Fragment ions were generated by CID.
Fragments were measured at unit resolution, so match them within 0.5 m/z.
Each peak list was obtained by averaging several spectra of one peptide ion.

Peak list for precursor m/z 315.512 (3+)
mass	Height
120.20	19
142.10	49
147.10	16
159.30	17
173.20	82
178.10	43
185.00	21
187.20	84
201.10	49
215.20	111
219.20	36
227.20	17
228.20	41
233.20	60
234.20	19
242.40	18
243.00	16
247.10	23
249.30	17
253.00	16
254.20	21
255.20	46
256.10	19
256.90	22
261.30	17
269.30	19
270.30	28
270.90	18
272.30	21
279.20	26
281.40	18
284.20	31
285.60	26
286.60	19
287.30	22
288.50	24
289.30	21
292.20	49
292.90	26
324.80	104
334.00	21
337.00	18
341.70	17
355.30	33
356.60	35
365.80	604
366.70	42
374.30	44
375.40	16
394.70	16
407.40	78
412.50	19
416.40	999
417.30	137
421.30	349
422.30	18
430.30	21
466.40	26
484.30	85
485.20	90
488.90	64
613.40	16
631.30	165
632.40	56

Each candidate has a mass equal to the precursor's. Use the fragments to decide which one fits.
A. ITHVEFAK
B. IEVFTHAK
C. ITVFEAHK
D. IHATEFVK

C, namely ITVFEAHK. b and y ions matched in the spectrum: 4 for A, 7 for B, 11 for C and 3 for D.

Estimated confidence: 0.99
Assigned peaks: a2 187.20, b2 215.20, y2 284.20, y3 355.30, y6^2 365.80, y7^2 416.40, y4 484.30, y5 631.30, y5 M+1 632.40